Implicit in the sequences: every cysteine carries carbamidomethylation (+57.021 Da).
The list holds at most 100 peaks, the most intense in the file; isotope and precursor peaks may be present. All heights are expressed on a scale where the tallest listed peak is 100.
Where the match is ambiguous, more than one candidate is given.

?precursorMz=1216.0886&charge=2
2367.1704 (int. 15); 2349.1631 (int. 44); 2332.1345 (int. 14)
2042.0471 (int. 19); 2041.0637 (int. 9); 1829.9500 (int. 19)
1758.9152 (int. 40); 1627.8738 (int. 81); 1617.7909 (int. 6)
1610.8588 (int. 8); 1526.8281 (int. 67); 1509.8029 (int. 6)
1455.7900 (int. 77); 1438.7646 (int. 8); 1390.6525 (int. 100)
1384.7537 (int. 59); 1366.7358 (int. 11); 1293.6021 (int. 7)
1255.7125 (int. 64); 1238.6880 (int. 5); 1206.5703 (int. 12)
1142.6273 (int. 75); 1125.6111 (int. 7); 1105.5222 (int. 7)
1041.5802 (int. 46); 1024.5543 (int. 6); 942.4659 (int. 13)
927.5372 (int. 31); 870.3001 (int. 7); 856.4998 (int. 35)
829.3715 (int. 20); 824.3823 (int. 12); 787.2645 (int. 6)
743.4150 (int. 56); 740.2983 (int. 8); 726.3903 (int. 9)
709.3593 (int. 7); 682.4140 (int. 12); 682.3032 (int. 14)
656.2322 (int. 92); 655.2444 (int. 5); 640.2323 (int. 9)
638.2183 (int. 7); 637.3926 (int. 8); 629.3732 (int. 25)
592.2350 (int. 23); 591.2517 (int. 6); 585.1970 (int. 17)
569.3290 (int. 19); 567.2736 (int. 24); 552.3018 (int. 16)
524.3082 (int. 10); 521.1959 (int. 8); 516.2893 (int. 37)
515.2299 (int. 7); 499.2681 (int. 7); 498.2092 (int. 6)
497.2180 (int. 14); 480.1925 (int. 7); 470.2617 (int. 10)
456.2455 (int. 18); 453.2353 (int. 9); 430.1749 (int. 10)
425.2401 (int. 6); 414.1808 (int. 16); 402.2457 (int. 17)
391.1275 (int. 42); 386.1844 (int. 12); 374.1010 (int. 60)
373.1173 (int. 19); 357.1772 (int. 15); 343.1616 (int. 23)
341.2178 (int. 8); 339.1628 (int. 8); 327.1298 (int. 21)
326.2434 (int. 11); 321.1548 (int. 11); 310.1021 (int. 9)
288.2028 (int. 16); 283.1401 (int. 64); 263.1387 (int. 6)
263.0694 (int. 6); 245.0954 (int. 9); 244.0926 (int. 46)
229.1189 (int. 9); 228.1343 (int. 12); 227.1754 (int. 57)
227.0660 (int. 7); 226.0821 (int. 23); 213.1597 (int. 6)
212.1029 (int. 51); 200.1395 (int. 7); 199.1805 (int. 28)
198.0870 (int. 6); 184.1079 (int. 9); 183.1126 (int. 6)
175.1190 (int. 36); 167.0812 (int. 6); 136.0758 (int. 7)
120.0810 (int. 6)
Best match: QDM(ox)PNAMTAAELTNALNLNNLR (0.99)
Formula: C99H167N31O36S2; Theoretical neutral mass: 2430.1631 Da; Precursor mass error: -0.2 ppm; Explained intensity: 65%; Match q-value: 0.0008; Species: Spodoptera frugiperda; Precursor neutral mass: 2430.163 Da; Order taken from the database: Q1-D2, P4-N5
Marked peaks: 175.1190: y1, 184.1079: internal-PN-CO, 200.1395: internal-LN-CO, 212.1029: internal-PN, 226.0821: b2-H2O, 227.0660: b2-NH3, 228.1343: internal-LN, 244.0926: b2, 245.0954: internal-M(ox)P, 263.0694: internal-DM(ox), 283.1401: internal-PNA, 288.2028: y2, 327.1298: b3-CH4SO, 341.2178: internal-LNL, 373.1173: b3-H2O, 374.1010: b3-NH3, 391.1275: b3, 402.2457: y3, 414.1808: internal-PNAM, 430.1749: internal-M(ox)PNA, 515.2299: internal-PNAMT, 516.2893: y4, 585.1970: b5-NH3, 629.3732: y5, 655.2444: b6-H2O, 656.2322: b6-NH3, 726.3903: y6-NH3, 740.2983: b7-CH4SO, 743.4150: y6, 856.4998: y7, 927.5372: y8, 1024.5543: y9-NH3, 1041.5802: y9, 1125.6111: y10-NH3, 1142.6273: y10, 1238.6880: y11-NH3, 1255.7125: y11, 1366.7358: y12-H2O, 1384.7537: y12, 1438.7646: y13-NH3, 1455.7900: y13, 1509.8029: y14-NH3, 1526.8281: y14, 1610.8588: y15-NH3, 1627.8738: y15, 1758.9152: y16, 1829.9500: y17, 2041.0637: y19

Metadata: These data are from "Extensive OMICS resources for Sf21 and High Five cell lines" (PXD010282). Organisms in this study: Spodoptera frugiperda and Trichoplusia ni. Sample details: strain: Sf21; material: cells; extract: tryptic peptides, high pH reversed-phase prefractionated; method: MaxQuant Andromeda peak list, HCD FTMS. Digestion enzyme: trypsin. Fragments with a clear isotope pattern were recalculated as singly charged ions.